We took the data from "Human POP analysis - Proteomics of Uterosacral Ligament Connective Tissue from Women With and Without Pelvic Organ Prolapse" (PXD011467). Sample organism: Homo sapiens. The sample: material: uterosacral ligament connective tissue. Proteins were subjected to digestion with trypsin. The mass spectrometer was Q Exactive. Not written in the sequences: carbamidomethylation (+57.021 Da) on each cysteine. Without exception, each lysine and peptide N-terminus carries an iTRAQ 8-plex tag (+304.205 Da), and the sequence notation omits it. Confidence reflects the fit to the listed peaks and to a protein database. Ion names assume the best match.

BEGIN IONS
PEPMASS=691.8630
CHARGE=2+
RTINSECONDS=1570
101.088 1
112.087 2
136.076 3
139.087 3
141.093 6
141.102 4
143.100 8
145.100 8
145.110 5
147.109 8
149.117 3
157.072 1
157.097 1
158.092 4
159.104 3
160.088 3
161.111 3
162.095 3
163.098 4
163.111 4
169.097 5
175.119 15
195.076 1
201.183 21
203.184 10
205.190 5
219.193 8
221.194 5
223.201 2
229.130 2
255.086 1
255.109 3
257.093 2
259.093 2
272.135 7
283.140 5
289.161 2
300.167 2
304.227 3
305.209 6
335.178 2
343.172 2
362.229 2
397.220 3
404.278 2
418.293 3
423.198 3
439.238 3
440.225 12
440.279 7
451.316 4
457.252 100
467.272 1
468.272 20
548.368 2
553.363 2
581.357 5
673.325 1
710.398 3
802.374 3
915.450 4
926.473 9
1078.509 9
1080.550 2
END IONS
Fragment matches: y1 +R = 175.119; y2 +N = 289.161; y4 +PA = 457.252; y4^2 = 229.130; y6 +TD = 673.325; y7 +E = 802.374; y8 +I = 915.450; b1 +Y = 468.272; b2 +I = 581.357; b3 +E = 710.398; b5 +TD = 926.473; y1-NH3 = 158.092; y2-NH3 = 272.135; y3-NH3 = 343.172; y4-H2O = 439.238; y4-NH3 = 440.225; a1 = 440.279; a2 = 553.363; int PA-CO = 141.102; int PA = 169.097; int PAN = 283.140; Imm-R-NH3 = 112.087; Imm-Y = 136.076
Match: YIETDPANR (99%)
Modified residues: only the fixed ones | Mass error: -2.2 ppm | Explained intensity: 56% | Bond coverage: 6 of 8 | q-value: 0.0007